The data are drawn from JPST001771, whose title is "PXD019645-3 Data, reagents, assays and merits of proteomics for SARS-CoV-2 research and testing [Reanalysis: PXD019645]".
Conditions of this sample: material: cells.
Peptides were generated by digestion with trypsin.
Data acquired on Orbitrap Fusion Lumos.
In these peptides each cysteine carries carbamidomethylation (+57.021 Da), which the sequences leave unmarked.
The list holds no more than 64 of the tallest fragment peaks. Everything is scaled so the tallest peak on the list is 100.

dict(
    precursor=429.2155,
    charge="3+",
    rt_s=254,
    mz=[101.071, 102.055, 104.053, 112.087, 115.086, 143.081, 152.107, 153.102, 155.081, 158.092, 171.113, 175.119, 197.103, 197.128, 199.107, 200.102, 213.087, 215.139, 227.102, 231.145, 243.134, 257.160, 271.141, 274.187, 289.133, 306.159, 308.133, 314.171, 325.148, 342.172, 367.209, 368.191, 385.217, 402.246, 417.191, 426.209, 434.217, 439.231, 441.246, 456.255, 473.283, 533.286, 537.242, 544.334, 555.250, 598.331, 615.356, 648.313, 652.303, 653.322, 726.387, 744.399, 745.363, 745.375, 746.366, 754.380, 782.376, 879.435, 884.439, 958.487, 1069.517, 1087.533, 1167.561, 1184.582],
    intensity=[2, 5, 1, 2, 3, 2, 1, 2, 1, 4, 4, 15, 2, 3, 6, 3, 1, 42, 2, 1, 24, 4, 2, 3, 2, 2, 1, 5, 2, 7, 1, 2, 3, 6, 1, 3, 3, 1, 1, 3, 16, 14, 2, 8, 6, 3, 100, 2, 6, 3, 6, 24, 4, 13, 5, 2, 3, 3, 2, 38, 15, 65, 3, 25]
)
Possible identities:
* TPEGRPDVQMR, probability 99%
Molecular formula: C52H88N18O18S | Intensity explained: 42%
Fragment annotation:
y1 +R: 175.119
y2 +M: 306.159
y3 +Q: 434.217
y4 +V: 533.286
y5 +D: 648.313
y6 +P: 745.363
y8 +GR: 958.487
y9 +E: 1087.533
y10 +P: 1184.582
b2 +TP: 199.107
b5++ +EGR: 271.141
y1-NH3: 158.092
y2-NH3: 289.133
y3-NH3: 417.191
y7-NH3: 884.439
y9-H2O: 1069.517
y10-NH3: 1167.561
a2: 171.113
int GRPD: 426.209
int PEGRPD: 652.303
Imm-Q: 101.071
Imm-E: 102.055
Imm-M: 104.053
Imm-R-NH3: 112.087